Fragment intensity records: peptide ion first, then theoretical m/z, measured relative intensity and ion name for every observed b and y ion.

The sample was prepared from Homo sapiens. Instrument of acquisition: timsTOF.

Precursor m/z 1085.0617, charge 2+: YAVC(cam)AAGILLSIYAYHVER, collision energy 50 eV
304.162	45	y2
494.207	25	b4
540.289	55	y4
565.244	25	b5
636.281	40	b6
693.302	69	b7
703.352	77	y5
774.389	100	y6
806.387	22	b8
919.471	38	b9
937.453	29	y7
1032.555	33	b10
1050.537	20	y8
1137.569	29	y9
1232.671	24	b12
1250.653	77	y10
1363.737	29	y11
1533.842	40	y13

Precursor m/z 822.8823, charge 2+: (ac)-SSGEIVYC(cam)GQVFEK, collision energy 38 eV
403.146	29	b4
423.224	44	y3
516.230	100	b5
522.292	62	y4
615.298	86	b6
650.351	40	y5
707.372	35	y6
867.403	36	y7
1030.466	42	y8
1129.535	49	y9
1242.619	26	y10
1428.683	28	y12

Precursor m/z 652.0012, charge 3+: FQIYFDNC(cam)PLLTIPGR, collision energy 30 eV
276.134	70	b2
329.193	66	y3
433.777	81	y8^2+
543.325	100	y5
656.409	80	y6
699.350	72	b5
866.546	28	y8

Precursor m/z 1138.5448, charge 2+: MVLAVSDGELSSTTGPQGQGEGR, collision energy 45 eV
415.237	100	b4
514.306	31	b5
601.338	57	b6
603.284	41	y6
716.365	52	b7
828.396	47	y8
885.417	91	y9
902.429	26	b9
986.465	29	y10
1015.513	35	b10
1087.513	26	y11
1174.545	54	y12
1261.577	51	y13
1290.625	28	b13
1374.661	30	y14
1391.672	29	b14

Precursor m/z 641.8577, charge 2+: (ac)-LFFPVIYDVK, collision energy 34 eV
246.181	83	y2
303.170	74	b2
450.239	75	b3
524.271	24	y4
637.356	100	y5
646.360	32	b5
736.424	19	y6
833.477	89	y7
980.545	66	y8
1127.614	59	y9

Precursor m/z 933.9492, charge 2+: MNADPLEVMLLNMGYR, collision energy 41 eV
246.091	65	b2
317.128	64	b3
338.182	54	y2
432.155	85	b4
526.244	52	y4
529.208	51	b5
640.287	71	y5
642.292	100	b6
753.371	22	y6
771.334	47	b7
866.455	88	y7
870.403	53	b8
997.496	57	y8
1001.443	24	b9
1096.564	27	y9
1225.607	20	y10
1227.611	19	b11
1338.691	18	y11
1341.654	32	b12
1435.744	22	y12

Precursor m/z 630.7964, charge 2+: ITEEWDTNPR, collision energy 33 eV
272.172	24	y2
386.215	21	y3
473.224	19	b4
487.262	19	y4
602.289	22	y5
659.304	11	b5
774.330	20	b6
788.369	100	y6
875.378	13	b7
917.411	7	y7
989.421	17	b8
1046.454	47	y8
1147.501	14	y9

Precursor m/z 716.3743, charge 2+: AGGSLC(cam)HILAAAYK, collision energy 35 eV
310.176	97	y2
386.203	40	b5
452.250	78	y4
523.287	100	y5
546.234	27	b6
636.372	67	y6
683.293	33	b7
749.456	47	y7
796.377	71	b8
886.515	78	y8
909.461	29	b9
980.498	47	b10
1046.545	72	y9
1051.535	27	b11
1122.572	26	b12
1246.661	78	y11
1285.636	47	b13
1303.683	30	y12

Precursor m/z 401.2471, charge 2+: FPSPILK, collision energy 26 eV
245.128	34	b2
260.197	23	y2
373.281	32	y3
470.334	48	y4
542.297	23	b5
557.366	40	y5
654.419	100	y6

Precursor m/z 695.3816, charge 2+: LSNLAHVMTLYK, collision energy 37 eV
310.176	93	y2
423.260	30	y3
428.250	100	b4
636.346	57	b6
655.348	75	y5
735.415	66	b7
754.417	83	y6
891.476	21	y7
962.513	27	y8
967.503	25	b9
1075.597	79	y9
1080.587	41	b10
1189.640	58	y10
1243.650	27	b11

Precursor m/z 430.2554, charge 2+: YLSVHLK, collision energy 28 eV
260.197	39	y2
277.155	31	b2
364.187	23	b3
397.256	47	y3
496.324	24	y4
583.356	96	y5
600.314	24	b5
696.440	100	y6
713.398	17	b6

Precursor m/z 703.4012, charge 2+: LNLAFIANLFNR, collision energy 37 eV
228.134	31	b2
289.162	8	y2
341.218	44	b3
412.255	40	b4
436.230	20	y3
549.314	21	y4
559.324	35	b5
663.357	48	y5
672.408	7	b6
734.394	100	y6
743.445	5	b7
847.478	92	y7
857.488	4	b8
970.572	2	b9
994.547	69	y8
1065.584	65	y9
1117.641	5	b10
1178.668	14	y10
1292.711	2	y11

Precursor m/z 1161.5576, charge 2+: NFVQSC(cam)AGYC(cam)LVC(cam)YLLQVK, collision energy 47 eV
262.119	99	b2
361.187	56	b3
374.240	91	y3
487.324	68	y4
489.246	60	b4
763.471	100	y6
807.345	94	b7
923.502	28	y7
1022.570	50	y8

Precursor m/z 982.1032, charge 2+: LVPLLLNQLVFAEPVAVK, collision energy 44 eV
246.181	35	y2
317.218	75	y3
423.297	42	b4
513.340	30	y5
536.381	42	b5
642.382	47	y6
649.465	39	b6
713.419	28	y7
763.508	33	b7
860.488	100	y8
891.566	23	b8
959.556	45	y9
1004.650	25	b9
1072.640	24	y10
1103.719	16	b10
1200.699	33	y11
1250.787	30	b11
1314.742	35	y12
1321.824	51	b12
1427.826	15	y13